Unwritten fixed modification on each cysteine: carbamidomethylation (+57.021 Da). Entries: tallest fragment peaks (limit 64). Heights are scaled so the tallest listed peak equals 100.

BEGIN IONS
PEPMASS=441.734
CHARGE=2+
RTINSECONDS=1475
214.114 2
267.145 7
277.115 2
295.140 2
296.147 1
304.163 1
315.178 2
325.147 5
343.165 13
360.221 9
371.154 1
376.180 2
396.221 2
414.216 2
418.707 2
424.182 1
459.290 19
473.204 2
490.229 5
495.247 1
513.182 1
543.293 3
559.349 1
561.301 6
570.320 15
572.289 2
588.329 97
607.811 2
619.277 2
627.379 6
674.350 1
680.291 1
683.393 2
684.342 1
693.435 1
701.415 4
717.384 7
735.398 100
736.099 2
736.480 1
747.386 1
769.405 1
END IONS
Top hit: FFEVNVK
Estimated confidence: 99%
Other contenders: none in contention
Mods: none
Formula: C43H63N9O11
Theoretical neutral mass: 881.4647 Da
Intensity explained: 78%
Bonds covered: 4 of 6
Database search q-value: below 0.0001
Source protein: Mitochondrial import inner membrane translocase subunit (PDIGIT_LOCUS1561, A0A9W4U523)
Position in protein: 67-73
Measured neutral mass: 881.453 Da
Fragment assignments: 735.398 y6, 588.329 y5, 459.290 y4, 570.320 y5-H2O, 360.221 y3, 717.384 y6-H2O, 267.145 a2, 376.180 int FEV, 277.115 int FE, 619.277 b5-H2O, 295.140 b2, 424.182 b3

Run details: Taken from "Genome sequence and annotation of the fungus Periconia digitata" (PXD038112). organism=Periconia digitata. Recorded for this sample: strain: Y3 (CNCM I-4278); material: mycelium. The proteins had been digested by trypsin. Spectrometer: timsTOF Pro.